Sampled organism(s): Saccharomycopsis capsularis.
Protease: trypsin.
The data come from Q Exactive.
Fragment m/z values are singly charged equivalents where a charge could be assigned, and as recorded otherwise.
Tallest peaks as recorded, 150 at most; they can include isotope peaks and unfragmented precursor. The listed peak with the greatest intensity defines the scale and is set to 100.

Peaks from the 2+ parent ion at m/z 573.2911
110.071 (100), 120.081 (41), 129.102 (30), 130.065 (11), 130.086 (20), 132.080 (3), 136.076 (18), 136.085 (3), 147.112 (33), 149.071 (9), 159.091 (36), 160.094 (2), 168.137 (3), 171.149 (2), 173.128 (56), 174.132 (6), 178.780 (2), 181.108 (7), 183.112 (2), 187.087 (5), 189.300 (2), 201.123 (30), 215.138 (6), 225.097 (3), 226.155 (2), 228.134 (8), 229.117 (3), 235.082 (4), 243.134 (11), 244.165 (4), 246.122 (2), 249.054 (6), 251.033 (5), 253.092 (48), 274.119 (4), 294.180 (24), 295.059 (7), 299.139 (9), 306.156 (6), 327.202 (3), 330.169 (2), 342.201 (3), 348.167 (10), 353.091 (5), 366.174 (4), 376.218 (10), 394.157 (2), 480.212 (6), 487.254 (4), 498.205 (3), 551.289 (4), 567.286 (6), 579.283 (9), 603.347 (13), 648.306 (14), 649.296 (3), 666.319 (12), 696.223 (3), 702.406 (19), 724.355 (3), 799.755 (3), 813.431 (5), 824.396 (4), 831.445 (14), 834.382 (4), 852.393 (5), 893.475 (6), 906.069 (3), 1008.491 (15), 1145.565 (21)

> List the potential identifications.
HDLNVSWFK (confidence 99%)

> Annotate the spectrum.
y(1) at 147.112, y(2) at 294.180, y(4) at 567.286, y(7) at 893.475, y(8) at 1008.491, b(2) at 253.092, b(3) at 366.174, b(4) at 480.212, b(5) at 579.283, b(6) at 666.319, b(7) at 852.393, y(1)-18 at 129.102, y(1)-17 at 130.086, b(2)-18 at 235.082, b(3)-18 at 348.167, b(6)-18 at 648.306, b(6)-17 at 649.296, b(7)-18 at 834.382, a(2) at 225.097, a(5) at 551.289, a(7) at 824.396, p at 1145.565, int DL-28 at 201.123, int LN at 228.134, int DL at 229.117, int SW-28 at 246.122, int SW at 274.119, int LNV at 327.202, imm H at 110.071, imm F at 120.081, imm W at 159.091, imm W 13C at 160.094

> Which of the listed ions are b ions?
b2, b3, b4, b5, b6 and b7.

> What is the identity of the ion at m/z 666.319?
Ion: b(6). m/z: 666.319. Corresponds to the first 6 residues (HDLNVS), charge 1+.